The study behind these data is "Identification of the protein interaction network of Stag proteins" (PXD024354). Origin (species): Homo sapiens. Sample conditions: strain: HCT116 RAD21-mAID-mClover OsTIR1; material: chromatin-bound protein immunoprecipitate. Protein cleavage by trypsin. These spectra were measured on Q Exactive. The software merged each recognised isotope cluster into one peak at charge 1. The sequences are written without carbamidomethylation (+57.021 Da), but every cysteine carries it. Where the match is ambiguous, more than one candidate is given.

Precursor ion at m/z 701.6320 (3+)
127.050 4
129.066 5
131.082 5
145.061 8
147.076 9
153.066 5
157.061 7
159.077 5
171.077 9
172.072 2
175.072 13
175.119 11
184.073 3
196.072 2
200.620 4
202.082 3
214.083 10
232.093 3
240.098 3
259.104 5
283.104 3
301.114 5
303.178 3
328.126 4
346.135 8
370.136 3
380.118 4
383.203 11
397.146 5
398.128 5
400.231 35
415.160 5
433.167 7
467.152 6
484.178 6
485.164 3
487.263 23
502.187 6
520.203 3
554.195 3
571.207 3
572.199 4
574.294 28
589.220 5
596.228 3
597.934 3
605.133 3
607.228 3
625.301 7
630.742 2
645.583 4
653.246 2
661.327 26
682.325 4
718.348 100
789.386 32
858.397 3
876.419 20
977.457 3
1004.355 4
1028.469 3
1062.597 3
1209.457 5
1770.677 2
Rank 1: SSGNSSSSGSGSGSTSAGSSSPGAR, 0.99
Error: -0.1 ppm; Bond coverage: 16 of 24; Taxon: Homo sapiens
Peak annotations:
127.050,internal-SG-H2O
129.066,internal-AG
131.082,internal-SA-CO
145.061,internal-SG
147.076,a2
157.061,b2-H2O
159.077,internal-SA
172.072,internal-GN
175.072,b2
175.119,y1
184.073,internal-NS-H2O
200.620,y4^2+
202.082,internal-NS
214.083,b3-H2O
232.093,b3
259.104,internal-SGN
303.178,y3
328.126,b4-H2O
346.135,b4
383.203,y4-NH3
400.231,y4
415.160,b5-H2O
433.167,b5
487.263,y5
502.187,b6-H2O
520.203,b6
574.294,y6
589.220,b7-H2O
607.228,b7
661.327,y7
718.348,y8
789.386,y9
876.419,y10
977.457,y11
1209.457,b15-H2O